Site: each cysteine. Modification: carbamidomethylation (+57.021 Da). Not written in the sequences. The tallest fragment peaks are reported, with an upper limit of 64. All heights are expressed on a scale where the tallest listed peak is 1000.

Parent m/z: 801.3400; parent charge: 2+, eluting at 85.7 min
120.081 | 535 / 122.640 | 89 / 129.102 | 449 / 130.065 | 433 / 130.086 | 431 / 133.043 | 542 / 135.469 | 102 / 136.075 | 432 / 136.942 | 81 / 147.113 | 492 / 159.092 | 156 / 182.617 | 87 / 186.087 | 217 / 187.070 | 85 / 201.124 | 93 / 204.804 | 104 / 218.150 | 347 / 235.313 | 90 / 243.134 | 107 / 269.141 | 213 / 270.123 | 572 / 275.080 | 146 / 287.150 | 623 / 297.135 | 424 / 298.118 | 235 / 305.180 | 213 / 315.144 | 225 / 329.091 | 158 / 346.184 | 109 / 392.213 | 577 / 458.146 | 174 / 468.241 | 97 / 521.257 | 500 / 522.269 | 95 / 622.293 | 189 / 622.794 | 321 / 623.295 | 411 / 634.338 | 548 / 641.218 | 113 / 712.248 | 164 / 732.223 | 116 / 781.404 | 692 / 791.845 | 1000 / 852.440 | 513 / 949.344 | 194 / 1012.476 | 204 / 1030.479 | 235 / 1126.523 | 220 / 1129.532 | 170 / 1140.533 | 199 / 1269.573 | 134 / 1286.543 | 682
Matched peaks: 120.081: imm(F); 129.102: y1-18; 130.086: y1-17; 133.043: imm(C(cam)); 147.113: y1; 159.092: imm(W); 201.124: y2-17; 218.150: y2; 243.134: int LE; 275.080: int CN; 287.150: a2; 297.135: b2-18; 298.118: b2-17; 305.180: y3; 315.144: b2; 392.213: y4; 458.146: b3-17; 521.257: y5; 634.338: y6; 732.223: b5-17; 781.404: y7; 791.845: prec-18^2; 852.440: y8; 949.344: b7-18; 1012.476: y9; 1126.523: y10; 1286.543: y11
Peptide: QWCNCAFLESSAK with an M+1 precursor - 90%
Modified residues: only the fixed ones; Theoretical neutral mass: 1599.6810 Da; Matched intensity: 68%; Protein's organism: Homo sapiens; Measured neutral mass: 1600.665 Da (M+1 peak)

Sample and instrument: The biological source of the sample is Homo sapiens. Proteolytic enzyme: trypsin. Ion dissociation was performed by HCD.